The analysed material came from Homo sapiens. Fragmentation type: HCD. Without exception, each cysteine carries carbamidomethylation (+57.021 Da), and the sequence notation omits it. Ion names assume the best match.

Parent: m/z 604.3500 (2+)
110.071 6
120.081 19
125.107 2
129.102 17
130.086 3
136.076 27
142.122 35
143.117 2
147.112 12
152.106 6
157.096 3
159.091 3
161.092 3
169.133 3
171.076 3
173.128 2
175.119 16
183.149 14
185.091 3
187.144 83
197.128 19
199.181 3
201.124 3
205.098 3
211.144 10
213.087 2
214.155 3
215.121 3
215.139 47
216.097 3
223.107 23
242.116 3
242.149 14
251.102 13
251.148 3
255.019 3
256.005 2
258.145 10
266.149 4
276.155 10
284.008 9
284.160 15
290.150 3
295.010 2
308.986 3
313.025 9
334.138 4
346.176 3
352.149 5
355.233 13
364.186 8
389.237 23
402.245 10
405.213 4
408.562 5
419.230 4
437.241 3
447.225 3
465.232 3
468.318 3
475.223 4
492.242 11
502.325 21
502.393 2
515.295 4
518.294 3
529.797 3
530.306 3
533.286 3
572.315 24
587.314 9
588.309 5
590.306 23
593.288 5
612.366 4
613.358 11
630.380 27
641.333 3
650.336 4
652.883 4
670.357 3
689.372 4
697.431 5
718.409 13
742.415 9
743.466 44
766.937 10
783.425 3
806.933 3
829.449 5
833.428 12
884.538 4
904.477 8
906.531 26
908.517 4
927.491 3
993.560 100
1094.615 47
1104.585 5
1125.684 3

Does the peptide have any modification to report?
No modification to report.

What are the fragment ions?
147.112 = y(1)+ +K | 276.155 = y(2)+ +E | 389.237 = y(3)+ +I | 502.325 = y(4)+ +L | 630.380 = y(5)+ +Q | 743.466 = y(6)+ +L | 906.531 = y(7)+ +Y | 993.560 = y(8)+ +S | 1094.615 = y(9)+ +T | 215.139 = b(2)+ +IT | 465.232 = b(4)+ +SY | 129.102 = y(1)-H2O+ | 130.086 = y(1)-NH3+ | 258.145 = y(2)-H2O+ | 612.366 = y(5)-H2O+ | 613.358 = y(5)-NH3+ | 197.128 = b(2)-H2O+ | 284.160 = b(3)-H2O+ | 447.225 = b(4)-H2O+ | 187.144 = a(2)+ | 437.241 = a(4)+ | 214.155 = LQ-CO internal | 223.107 = SY-CO internal | 242.149 = LQ internal | 251.102 = SY internal | 334.138 = TSY-H2O internal | 346.176 = SYL-H2O internal | 352.149 = TSY internal | 355.233 = LQL internal | 364.186 = SYL internal | 405.213 = YLQ internal | 468.318 = LQLI internal | 492.242 = SYLQ internal | 518.294 = YLQL internal | 136.076 = imm. Y

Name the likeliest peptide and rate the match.
1. ITSYLQLIEK (99%)